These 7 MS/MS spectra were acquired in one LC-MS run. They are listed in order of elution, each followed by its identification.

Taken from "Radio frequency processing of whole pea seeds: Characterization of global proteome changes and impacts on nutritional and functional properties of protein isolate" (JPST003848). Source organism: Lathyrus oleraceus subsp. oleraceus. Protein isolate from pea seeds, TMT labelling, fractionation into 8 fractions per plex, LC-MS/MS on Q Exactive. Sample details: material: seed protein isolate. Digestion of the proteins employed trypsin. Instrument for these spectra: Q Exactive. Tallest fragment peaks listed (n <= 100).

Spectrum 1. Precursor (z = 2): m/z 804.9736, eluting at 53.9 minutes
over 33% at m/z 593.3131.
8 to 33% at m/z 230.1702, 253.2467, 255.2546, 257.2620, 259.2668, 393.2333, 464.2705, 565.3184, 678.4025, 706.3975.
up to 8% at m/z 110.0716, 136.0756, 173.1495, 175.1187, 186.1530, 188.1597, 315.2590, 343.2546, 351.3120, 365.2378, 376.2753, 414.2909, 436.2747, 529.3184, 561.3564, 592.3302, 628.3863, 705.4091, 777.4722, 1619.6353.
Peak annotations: 376.28 = y1 +K[TMT6plex]; 561.36 = y3 +GQ; 343.25 = b1 +[TMT6plex]-L; 414.29 = b2 +A; 529.32 = b3 +D; 628.39 = b4 +V; 315.26 = a1; 136.08 = imm. Y; 230.17 = whole tag
Assignment: [TMT6plex]-LADVASYVGQK[TMT6plex]
Conf.: probable, 90%

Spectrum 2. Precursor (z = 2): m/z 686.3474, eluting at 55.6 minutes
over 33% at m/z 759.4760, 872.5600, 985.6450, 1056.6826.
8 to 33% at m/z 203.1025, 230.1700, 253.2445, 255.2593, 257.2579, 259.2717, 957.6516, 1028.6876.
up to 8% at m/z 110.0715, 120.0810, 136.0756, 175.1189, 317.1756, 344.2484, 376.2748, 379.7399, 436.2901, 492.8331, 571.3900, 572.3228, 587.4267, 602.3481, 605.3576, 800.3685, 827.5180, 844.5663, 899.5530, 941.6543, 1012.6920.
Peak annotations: 175.12 = y1 +R; 800.37 = y5; 572.32 = b4; 120.08 = imm. F; 136.08 = imm. Y; 230.17 = whole tag
Assignment: [TMT6plex]-AVGDWYFER
Conf.: probable, 90%

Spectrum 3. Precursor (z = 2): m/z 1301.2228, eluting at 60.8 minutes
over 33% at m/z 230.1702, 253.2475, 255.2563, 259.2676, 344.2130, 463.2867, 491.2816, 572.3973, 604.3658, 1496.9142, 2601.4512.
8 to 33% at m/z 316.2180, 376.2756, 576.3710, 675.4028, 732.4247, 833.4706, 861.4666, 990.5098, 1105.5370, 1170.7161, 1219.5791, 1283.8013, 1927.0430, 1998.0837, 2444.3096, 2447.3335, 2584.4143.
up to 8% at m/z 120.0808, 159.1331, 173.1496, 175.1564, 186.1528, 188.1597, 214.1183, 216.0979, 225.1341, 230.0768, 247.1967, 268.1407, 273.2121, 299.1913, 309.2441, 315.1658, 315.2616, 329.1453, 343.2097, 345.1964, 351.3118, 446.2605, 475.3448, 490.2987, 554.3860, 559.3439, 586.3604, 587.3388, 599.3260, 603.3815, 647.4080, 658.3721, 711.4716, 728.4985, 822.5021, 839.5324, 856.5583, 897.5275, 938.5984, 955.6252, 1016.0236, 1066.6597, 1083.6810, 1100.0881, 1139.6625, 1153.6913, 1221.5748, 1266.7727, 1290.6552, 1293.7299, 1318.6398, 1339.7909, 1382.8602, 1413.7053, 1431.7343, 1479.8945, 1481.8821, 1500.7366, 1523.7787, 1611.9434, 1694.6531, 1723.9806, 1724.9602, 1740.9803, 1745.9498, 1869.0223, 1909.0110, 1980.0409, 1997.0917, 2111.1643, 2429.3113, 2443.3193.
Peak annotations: 376.28 = y1 +K[TMT6plex]; 475.34 = y2 +V; 572.40 = y3 +P; 728.50 = y4 +R; 856.56 = y5 +Q; 955.63 = y6 +V; 1083.68 = y7 +Q; 1170.72 = y8 +S; 1283.80 = y9 +I; 1382.86 = y10 +V; 1496.91 = y11 +N; 1611.94 = y12 +D; 1740.98 = y13 +E; 1927.04 = y15 +GE; 1998.08 = y16 +A; 2111.16 = y17 +L; 344.21 = b1 +[TMT6plex]-N; 491.28 = b2 +F; 604.37 = b3 +L; 675.40 = b4 +A; 732.42 = b5 +G; 861.47 = b6 +E; 990.51 = b7 +E; 1105.54 = b8 +D; 1219.58 = b9 +N; 1318.64 = b10 +V; 1431.73 = b11 +I; 554.39 = y3-18; 711.47 = y4-17; 839.53 = y5-17; 938.60 = y6-17; 1066.66 = y7-17; 1153.69 = y8-17; 1266.77 = y9-17; 1479.89 = y11-17; 586.36 = b3-18; 587.34 = b3-17; 658.37 = b4-17; 316.22 = a1; 463.29 = a2; 576.37 = a3; 647.41 = a4; 833.47 = a6; 1290.66 = a10; 2601.45 = parent; 214.12 = int(NV); 216.10 = int(SQ); 230.08 = int(DN); 315.17 = int(SQV); 329.15 = int(DNV); 120.08 = imm. F; 230.17 = whole tag
Assignment: [TMT6plex]-NFLAGEEDNVISQVQRPVK[TMT6plex]
Conf.: confident, 99%

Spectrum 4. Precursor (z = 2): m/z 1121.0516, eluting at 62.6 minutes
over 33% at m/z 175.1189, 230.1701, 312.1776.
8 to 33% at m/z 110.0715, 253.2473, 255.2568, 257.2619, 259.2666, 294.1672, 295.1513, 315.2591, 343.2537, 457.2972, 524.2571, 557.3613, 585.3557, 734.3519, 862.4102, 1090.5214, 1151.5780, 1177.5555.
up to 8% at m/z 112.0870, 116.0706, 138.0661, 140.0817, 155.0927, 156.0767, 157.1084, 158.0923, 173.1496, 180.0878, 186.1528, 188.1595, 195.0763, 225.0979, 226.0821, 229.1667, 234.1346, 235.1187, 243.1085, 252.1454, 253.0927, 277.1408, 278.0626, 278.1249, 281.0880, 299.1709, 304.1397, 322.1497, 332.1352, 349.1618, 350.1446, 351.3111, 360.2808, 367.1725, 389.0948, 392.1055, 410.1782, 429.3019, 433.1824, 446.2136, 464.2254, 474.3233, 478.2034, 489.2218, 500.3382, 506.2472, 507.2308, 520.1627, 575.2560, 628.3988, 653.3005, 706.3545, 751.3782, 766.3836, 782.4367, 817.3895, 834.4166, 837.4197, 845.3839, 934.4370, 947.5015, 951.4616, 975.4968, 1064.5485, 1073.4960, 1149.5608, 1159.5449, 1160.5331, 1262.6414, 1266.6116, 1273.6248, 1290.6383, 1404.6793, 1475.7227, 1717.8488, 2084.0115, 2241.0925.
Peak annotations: 175.12 = y1 +R; 312.18 = y2 +H; 524.26 = y4 +PD; 653.30 = y5 +E; 766.38 = y6 +L; 837.42 = y7 +A; 951.46 = y8 +N; 1064.55 = y9 +I; 1151.58 = y10 +S; 1266.61 = y11 +D; 343.25 = b1 +[+229.1629]-L; 457.30 = b2 +N; 585.36 = b3 +Q; 734.35 = b4 +C[+45.9877]; 862.41 = b5 +Q; 975.50 = b6 +L; 1090.52 = b7 +D; 1177.56 = b8 +S; 1290.64 = b9 +I; 1404.68 = b10 +N; 1475.72 = b11 +A; 1717.85 = b13 +LE; 157.11 = y1-18; 158.09 = y1-17; 294.17 = y2-18; 295.15 = y2-17; 410.18 = y3-17; 506.25 = y4-18; 507.23 = y4-17; 934.44 = y8-17; 845.38 = b5-17; 1073.50 = b7-17; 1159.54 = b8-18; 1160.53 = b8-17; 315.26 = a1; 429.30 = a2; 557.36 = a3; 706.35 = a4; 834.42 = a5; 947.50 = a6; 1149.56 = a8; 1262.64 = a9; 2241.09 = parent; 225.10 = int(DH-28); 243.11 = int(NQ); 253.09 = int(DH); 278.06 = int(QC[+45.9877]); 299.17 = int(INA); 350.14 = int(PDH); 392.11 = int(NQC[+45.9877]); 520.16 = int(NQC[+45.9877]Q); 110.07 = imm. H; 112.09 = imm. R-17; 230.17 = whole tag
Assignment: [+229.1629]-LNQC[+45.9877]QLDSINALEPDHR
Conf.: probable, 90%

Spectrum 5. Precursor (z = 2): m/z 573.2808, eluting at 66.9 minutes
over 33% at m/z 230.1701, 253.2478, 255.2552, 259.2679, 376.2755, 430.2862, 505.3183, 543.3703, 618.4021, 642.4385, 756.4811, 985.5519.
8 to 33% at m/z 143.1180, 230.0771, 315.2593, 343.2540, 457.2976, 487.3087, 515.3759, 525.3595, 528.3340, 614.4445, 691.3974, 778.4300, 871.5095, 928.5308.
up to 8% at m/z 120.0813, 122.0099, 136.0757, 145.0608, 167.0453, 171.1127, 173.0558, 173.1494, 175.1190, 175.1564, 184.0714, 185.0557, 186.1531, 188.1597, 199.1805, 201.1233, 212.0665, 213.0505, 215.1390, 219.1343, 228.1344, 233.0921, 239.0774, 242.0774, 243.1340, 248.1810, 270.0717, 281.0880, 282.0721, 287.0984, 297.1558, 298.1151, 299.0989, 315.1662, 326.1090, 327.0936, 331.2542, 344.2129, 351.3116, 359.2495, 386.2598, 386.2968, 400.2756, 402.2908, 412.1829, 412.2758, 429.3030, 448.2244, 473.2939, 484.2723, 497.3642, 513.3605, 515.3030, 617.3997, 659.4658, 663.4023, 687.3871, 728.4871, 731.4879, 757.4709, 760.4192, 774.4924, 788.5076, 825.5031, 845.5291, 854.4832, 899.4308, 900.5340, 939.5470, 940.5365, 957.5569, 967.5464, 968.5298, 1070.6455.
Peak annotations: 219.13 = y2 +LS; 344.21 = b1 +[+229.1629]-N; 457.30 = b2 +L; 528.33 = b3 +A; 691.40 = b4 +Y; 778.43 = b5 +S; 201.12 = y2-18; 760.42 = b5-18; 429.30 = a2; 663.40 = a4; 136.08 = imm. Y; 230.17 = whole tag
Assignment: [+229.1629]-NLAYSC[+45.9877]LS
Conf.: probable, 90%
Probably co-isolated: [TMT6plex]-LSLVNDGGIIEK[TMT6plex], charge 3, m/z 572.68; its peaks: 376.28 = y1; 430.29 = b2; 505.32 = y2; 543.37 = b3; 618.40 = y3; 642.44 = b4; 731.49 = y4; 756.48 = b5; 788.51 = y5; 845.53 = y6; 871.51 = b6; 928.53 = b7; 985.55 = b8

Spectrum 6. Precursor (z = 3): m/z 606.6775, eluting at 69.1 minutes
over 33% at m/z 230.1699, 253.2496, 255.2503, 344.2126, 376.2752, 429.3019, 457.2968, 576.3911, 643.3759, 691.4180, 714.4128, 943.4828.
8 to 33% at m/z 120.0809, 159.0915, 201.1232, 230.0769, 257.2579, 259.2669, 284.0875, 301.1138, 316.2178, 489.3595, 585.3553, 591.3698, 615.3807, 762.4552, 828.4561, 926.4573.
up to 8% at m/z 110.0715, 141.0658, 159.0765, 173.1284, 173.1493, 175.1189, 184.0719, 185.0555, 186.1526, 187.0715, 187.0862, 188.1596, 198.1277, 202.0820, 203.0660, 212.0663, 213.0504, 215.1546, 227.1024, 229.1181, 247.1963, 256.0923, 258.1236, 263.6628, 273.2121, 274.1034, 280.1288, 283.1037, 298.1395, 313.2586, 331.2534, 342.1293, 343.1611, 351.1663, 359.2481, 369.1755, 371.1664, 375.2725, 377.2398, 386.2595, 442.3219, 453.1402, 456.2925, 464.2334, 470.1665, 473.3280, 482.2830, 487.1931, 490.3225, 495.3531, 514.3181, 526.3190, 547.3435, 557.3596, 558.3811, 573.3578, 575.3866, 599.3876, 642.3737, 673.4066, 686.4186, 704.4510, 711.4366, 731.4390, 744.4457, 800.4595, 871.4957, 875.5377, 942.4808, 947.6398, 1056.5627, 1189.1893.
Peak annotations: 376.28 = y1 +K[TMT6plex]; 489.36 = y2 +L; 576.39 = y3 +S; 691.42 = y4 +D; 762.46 = y5 +A; 875.54 = y6 +L; 344.21 = b1 +[TMT6plex]-N; 457.30 = b2 +I; 643.38 = b3 +W; 714.41 = b4 +A; 828.46 = b5 +N; 943.48 = b6 +D; 1056.56 = b7 +L; 359.25 = y1-17; 558.38 = y3-18; 673.41 = y4-18; 744.45 = y5-18; 926.46 = b6-17; 316.22 = a1; 429.30 = a2; 615.38 = a3; 686.42 = a4; 800.46 = a5; 159.08 = int(AD-28); 173.13 = int(SL-28); 185.06 = int(DS-18); 187.07 = int(AD); 201.12 = int(SL); 202.08 = int(ND-28); 203.07 = int(DS); 229.12 = int(DL); 230.08 = int(ND); 256.09 = int(ADS-18); 258.12 = int(WA); 274.10 = int(ADS); 301.11 = int(AND); 343.16 = int(NDL); 487.19 = int(WAND); 159.09 = imm. W; 230.17 = whole tag
Assignment: [TMT6plex]-NIWANDLADSLK[TMT6plex]
Conf.: confident, 99%

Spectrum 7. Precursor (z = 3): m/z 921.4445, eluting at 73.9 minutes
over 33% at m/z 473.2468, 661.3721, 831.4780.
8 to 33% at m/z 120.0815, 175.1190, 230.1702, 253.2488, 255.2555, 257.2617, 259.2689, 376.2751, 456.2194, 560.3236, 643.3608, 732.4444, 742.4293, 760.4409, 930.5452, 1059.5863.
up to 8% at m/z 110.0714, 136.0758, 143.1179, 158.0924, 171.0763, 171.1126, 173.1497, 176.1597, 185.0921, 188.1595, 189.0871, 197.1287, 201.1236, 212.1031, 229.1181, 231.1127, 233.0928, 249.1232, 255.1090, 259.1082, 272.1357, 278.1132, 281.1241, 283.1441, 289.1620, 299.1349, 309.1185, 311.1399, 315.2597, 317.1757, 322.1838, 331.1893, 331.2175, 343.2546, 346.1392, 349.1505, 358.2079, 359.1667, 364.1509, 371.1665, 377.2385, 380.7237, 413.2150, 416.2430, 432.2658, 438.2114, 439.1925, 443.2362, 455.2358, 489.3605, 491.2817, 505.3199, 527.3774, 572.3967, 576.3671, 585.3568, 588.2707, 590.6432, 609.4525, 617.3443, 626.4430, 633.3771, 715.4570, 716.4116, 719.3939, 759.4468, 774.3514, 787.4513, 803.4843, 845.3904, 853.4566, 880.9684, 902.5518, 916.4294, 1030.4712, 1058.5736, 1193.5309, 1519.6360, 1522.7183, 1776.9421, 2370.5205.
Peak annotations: 175.12 = y1 +R; 289.16 = y2 +N; 473.25 = y4 +PS; 588.27 = y5 +D; 774.35 = y6 +W; 845.39 = y7 +A; 916.43 = y8 +A; 1030.47 = y9 +N; 1193.53 = y10 +Y; 331.22 = b1 +[TMT6plex]-T; 432.27 = b2 +T; 560.32 = b3 +Q; 661.37 = b4 +T; 760.44 = b5 +V; 831.48 = b6 +A; 930.55 = b7 +V; 1059.59 = b8 +E; 158.09 = y1-17; 272.14 = y2-17; 359.17 = y3-17; 455.24 = y4-18; 456.22 = y4-17; 643.36 = b4-18; 742.43 = b5-18; 633.38 = a4; 732.44 = a5; 803.48 = a6; 902.55 = a7; 143.12 = int(VA-28); 171.11 = int(VA); 185.09 = int(PS); 201.12 = int(TV); 229.12 = int(VE); 231.11 = int(TF-18); 249.12 = int(TF); 278.11 = int(YN); 281.12 = int(PSN-18); 283.14 = int(FY-28); 299.13 = int(PSN); 311.14 = int(FY); 346.14 = int(FDT-18); 349.15 = int(YNA); 364.15 = int(FDT); 120.08 = imm. F; 136.08 = imm. Y; 230.17 = whole tag
Assignment: [TMT6plex]-TTQTVAVEFDTFYNAAWDPSNR
Conf.: confident, 99%